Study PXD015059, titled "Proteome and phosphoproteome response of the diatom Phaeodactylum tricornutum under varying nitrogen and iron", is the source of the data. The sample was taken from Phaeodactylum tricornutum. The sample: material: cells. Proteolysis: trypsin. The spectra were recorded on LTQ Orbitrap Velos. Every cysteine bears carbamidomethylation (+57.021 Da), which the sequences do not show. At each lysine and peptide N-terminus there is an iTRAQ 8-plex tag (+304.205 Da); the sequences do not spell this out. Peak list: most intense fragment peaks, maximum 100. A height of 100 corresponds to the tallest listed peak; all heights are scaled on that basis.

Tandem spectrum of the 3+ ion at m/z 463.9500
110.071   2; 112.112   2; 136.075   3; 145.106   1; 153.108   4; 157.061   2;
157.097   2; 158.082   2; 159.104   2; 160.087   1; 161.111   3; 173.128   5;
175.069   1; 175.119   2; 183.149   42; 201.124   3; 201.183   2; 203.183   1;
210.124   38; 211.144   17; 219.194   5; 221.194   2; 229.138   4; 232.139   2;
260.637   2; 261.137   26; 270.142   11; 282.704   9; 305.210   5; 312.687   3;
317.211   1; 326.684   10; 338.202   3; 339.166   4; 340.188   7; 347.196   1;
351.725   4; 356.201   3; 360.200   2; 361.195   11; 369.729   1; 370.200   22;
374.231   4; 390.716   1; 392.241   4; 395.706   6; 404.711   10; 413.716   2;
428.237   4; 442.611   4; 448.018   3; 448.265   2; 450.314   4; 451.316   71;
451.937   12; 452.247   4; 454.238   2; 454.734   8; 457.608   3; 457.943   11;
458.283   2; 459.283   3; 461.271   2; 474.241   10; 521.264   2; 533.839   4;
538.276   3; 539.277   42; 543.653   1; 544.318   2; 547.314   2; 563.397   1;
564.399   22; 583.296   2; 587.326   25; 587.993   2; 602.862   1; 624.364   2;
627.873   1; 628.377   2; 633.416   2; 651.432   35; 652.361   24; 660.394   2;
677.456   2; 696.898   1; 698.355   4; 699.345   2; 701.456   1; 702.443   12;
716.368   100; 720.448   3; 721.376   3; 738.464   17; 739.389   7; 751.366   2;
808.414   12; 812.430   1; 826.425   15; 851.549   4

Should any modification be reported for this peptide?
Yes, record oxidation on M2.

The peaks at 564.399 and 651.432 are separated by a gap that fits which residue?
The residue matching the gap of 87.033 is serine (S), residue mass 87.032.

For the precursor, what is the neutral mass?
1388.828 Da, where the mass equals 3 times (m/z − 1.00728).

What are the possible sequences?
SM(ox)LSSLK
Est. probability: 0.90

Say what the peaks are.
y2++ 282.704, intact tag 305.210, y3-H2O++ 317.211, b1 392.241, p-CH4SO+++ 442.611, y1 451.316, p-H2O+++ 457.943, b2-H2O 521.264, b2 539.277, y2 564.399, a3 624.364, y3-H2O 633.416, y3 651.432, b3 652.361, y4-H2O 720.448, b4-H2O 721.376, y4 738.464, b4 739.389, b5-H2O 808.414, b5 826.425, y5 851.549